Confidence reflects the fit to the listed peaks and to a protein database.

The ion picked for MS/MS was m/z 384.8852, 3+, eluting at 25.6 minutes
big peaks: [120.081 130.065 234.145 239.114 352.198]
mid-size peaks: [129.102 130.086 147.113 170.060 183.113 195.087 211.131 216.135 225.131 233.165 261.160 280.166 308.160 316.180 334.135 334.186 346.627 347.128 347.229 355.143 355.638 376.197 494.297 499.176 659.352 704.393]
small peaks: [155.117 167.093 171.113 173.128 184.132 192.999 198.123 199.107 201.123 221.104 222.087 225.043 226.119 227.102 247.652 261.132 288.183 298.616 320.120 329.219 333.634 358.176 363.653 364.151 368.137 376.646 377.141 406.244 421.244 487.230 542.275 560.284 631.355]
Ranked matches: {"THLPE[-18.0106]VFLSK": "90%"}
PTMs: dehydration on E5; Molecular formula: C55H85N13O14; Calculated mass: 1151.6339 Da; Explained intensity: 71%; Bond coverage: 8 of 9; Protein match: Vitamin D-binding protein (GC, P02774); Position in protein: 354-363; Organism: Homo sapiens
Peak assignments: imm. F (120.081), y1-H2O (129.102), y1-NH3 (130.086), y1 (147.113), internal-LS-CO (173.128), internal-LS-H2O (183.113), internal-LS (201.123), y2-H2O (216.135), b2-H2O (221.104), b4^2 (225.131), internal-FL-CO (233.165), y2 (234.145), b2 (239.114), y4^2 (247.652), internal-FL (261.160), y5-H2O^2 (288.183), internal-PE[-18.0106]V (308.160), y3-H2O (329.219), b3-H2O (334.186), y3 (347.229), b3 (352.198), internal-E[-18.0106]VF (358.176), internal-LPE[-18.0106]V (421.244), y4 (494.297), b5-H2O (542.275), b5 (560.284), a6 (631.355), b6 (659.352), y6 (704.393)

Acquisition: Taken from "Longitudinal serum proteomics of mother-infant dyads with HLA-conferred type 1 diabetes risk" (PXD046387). The sample was sourced from Homo sapiens. Experimental condition: material: serum; clinical group: HLA-conferred type 1 diabetes risk; time: time of delivery. The proteins underwent trypsin digestion. The instrument in this experiment was Q Exactive HF; ions were fragmented by HCD.